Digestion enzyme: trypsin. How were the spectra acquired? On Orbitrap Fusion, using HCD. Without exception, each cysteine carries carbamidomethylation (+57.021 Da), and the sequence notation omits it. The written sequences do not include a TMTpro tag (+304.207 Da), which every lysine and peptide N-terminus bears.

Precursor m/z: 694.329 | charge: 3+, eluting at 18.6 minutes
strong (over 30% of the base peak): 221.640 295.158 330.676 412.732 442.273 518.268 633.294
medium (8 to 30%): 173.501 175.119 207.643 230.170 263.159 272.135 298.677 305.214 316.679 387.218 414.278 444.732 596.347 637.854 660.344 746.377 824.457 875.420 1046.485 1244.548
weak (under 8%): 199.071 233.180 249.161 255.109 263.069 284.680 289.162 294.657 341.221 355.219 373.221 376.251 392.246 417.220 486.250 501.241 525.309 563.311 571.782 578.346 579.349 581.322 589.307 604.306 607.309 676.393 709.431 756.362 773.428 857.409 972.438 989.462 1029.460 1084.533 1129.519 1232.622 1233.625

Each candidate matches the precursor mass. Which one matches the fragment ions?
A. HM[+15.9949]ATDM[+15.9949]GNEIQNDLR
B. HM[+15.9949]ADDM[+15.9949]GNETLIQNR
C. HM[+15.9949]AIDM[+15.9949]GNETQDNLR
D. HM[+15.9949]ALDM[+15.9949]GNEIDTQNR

D, sequence HM[+15.9949]ALDM[+15.9949]GNEIDTQNR. Matches (b and y ions) = 7 for A, 9 for B, 14 for C and 18 for D.

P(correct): 99%
Peak assignments: 295.158 (b2++), 330.676 (b3++), 442.273 (b1), 518.268 (y4), 221.640 (b1++), 633.294 (y5), 444.732 (b5++), 746.377 (y6), 1046.485 (y9), 414.278 (a1), 175.119 (y1), 596.347 (b3-CH4SO), 875.420 (y7), 305.214 (intact tag), 660.344 (b3), 272.135 (y2-NH3), 1244.548 (y11-CH4SO), 824.457 (b5-CH4SO), 387.218 (b4++), 417.220 (y3), 525.309 (b2-CH4SO), 989.462 (y8), 589.307 (b2), 1129.519 (y10-CH4SO), 709.431 (b4-CH4SO), 501.241 (y4-NH3), 773.428 (b4), 857.409 (y7-H2O), 1029.460 (y9-NH3), 289.162 (y2), 972.438 (y8-NH3), 263.069 (int(DM[+15.9949]))